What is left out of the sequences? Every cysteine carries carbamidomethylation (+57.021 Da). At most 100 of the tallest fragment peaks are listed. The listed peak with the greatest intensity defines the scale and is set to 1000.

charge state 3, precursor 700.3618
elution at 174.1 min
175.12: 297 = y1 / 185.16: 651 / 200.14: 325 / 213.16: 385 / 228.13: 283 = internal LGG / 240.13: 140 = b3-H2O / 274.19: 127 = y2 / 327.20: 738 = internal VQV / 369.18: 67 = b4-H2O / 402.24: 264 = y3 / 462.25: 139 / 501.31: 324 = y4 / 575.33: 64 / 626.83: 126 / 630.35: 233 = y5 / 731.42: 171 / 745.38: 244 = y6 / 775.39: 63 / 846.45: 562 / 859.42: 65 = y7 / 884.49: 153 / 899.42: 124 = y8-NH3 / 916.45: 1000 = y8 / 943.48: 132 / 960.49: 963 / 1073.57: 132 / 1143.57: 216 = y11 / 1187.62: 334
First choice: GSLEALQGSLGGLGNDEVQVR, fairly confident
Monoisotopic mass: 2098.0655 Da | Explained intensity: 50% | Bond coverage: 9 of 20 | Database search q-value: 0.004 | From protein: Translation initiation factor IF-2 (infB, Q88DV7) | Protein's organism: Pseudomonas putida | Measured neutral mass: 2098.064 Da

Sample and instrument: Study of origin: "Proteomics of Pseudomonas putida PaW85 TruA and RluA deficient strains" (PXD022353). organism=Pseudomonas putida KT2440. Recorded for this sample: strain: PaW85 (KT2440 isogenic); material: whole cells; genotype: wild type; medium: M9 glucose + casamino acids; time: mid-log phase. Digestion was done with trypsin. Spectra were acquired on LTQ Orbitrap XL.